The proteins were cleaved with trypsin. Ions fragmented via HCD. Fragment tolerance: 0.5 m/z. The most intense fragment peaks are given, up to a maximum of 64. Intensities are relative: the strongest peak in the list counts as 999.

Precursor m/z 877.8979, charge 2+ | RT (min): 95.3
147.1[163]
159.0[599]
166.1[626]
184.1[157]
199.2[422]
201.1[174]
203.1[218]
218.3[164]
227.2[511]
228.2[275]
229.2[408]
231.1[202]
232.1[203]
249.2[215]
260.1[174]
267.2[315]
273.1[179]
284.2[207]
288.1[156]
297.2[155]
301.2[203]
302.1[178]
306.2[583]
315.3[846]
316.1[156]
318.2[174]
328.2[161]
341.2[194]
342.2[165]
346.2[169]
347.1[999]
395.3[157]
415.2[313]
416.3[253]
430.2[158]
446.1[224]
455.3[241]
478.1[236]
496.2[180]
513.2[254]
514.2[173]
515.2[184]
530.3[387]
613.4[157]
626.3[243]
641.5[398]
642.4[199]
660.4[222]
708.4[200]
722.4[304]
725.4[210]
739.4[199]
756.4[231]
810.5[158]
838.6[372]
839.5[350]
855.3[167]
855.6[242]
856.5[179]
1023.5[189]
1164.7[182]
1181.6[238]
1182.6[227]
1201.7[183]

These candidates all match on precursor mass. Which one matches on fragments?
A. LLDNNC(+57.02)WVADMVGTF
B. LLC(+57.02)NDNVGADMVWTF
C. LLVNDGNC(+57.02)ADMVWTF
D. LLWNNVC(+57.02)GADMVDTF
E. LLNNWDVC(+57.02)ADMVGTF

E
Series b and y, matched ions: 6 for A, 3 for B, 3 for C, 5 for D and 9 for E.

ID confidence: 0.99
Assignments:
166.1,y1
267.2,y2
227.2,b2
341.2,b3
455.3,b4
641.5,b5
756.4,b6
855.6,b7
1201.7,b10
249.2,y2-H2O
306.2,y3-H2O
739.4,b6-NH3
199.2,a2
613.4,a5
159.0,imm(W)
642.4,b5+i